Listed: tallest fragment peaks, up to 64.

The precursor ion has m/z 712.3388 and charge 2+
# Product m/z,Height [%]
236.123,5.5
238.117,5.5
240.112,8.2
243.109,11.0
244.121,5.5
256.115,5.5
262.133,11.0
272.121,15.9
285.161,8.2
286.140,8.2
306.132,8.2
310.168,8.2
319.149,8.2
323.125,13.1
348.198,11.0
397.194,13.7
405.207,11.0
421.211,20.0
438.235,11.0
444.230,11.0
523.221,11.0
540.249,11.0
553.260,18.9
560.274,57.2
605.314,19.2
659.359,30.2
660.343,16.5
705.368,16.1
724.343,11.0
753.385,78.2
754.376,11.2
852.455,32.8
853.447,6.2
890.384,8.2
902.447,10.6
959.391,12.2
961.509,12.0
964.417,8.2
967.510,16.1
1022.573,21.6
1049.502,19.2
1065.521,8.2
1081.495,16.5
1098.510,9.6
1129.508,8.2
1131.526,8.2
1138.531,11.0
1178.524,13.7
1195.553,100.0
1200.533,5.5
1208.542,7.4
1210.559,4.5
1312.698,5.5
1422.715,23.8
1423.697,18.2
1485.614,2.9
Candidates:
- DIGGNDVSLDQYK (prob. 99%)
Modified residues: none; Elemental formula: C60H94N16O24; Calculated mass: 1422.6627 Da; Explained intensity: 36%; Cleavages seen: 7 of 12; Species: Arabidopsis thaliana; Precursor neutral mass: 1422.663 Da
Peak annotations:
m/z 1195.553: y11
m/z 753.385: y6
m/z 852.455: y7
m/z 421.211: y3-NH3
m/z 553.260: y4
m/z 1081.495: y9
m/z 1178.524: y11-NH3
m/z 1138.531: y10
m/z 438.235: y3
m/z 286.140: b3

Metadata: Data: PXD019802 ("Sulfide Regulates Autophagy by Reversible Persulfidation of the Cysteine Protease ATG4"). Sample origin: Arabidopsis thaliana. The study asks whether hydrogen sulfide controls autophagy in Arabidopsis through persulfidation of the cysteine protease ATG4. For proteomics, leaves of soil-grown wild-type plants sprayed with water or abscisic acid (ABA) for 0, 3 and 6 h were enriched for persulfidated proteins. Three biological replicates were analysed by DDA and SWATH-MS. Recorded for this sample: genotype: wild type; material: leaf; treatment: abscisic acid; time: 3 h; medium: soil; extract: persulfidated proteins (tag-switch, streptavidin enrichment). Proteolysis was carried out with trypsin. Acquisition was done on TripleTOF 5600.